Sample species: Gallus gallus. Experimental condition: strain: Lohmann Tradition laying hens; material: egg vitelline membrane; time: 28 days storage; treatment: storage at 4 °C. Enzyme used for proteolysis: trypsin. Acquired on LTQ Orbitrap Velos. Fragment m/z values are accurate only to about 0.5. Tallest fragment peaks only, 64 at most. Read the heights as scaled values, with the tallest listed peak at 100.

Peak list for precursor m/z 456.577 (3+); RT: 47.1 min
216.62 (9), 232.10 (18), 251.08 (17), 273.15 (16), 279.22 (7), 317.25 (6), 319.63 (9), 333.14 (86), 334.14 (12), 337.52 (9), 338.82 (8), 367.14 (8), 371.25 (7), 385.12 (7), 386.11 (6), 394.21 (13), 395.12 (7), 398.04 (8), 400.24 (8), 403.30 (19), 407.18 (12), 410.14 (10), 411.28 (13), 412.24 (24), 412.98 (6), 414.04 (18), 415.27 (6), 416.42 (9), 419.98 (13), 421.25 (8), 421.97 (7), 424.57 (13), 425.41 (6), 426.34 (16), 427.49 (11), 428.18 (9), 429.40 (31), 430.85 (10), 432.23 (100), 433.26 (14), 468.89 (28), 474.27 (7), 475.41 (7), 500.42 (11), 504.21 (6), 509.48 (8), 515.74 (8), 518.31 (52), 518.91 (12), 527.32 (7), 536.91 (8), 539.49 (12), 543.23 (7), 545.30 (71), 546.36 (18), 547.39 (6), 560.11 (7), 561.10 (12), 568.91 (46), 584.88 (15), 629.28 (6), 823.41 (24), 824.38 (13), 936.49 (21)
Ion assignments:
232.10: y2 +GR
333.14: y3 +T
432.23: y4 +V
216.62: y4 2+
545.30: y5 +L
273.15: y5 2+
337.52: y6 2+ +E
407.18: b3 +DYK
823.41: b7
412.24: b7 2+
936.49: b8 +L
468.89: b8 2+
518.31: b9 2+ +V
568.91: b10 2+ +T
527.32: y5-H2O
338.82: b6-H2O 2+
403.30: b7-H2O 2+
251.08: a2
433.26: y4 isotope
546.36: y5 isotope
824.38: b7 isotope
Match: DYKVSTELVTGR
Confidence: 99%
Chemical formula: C59H98N16O21
Calculated mass: 1366.7092 Da
Share of listed intensity explained: 60%
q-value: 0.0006
Observed mass: 1366.709 Da
Stretches of unproven order: D1-K3, V4-T6, G11-R12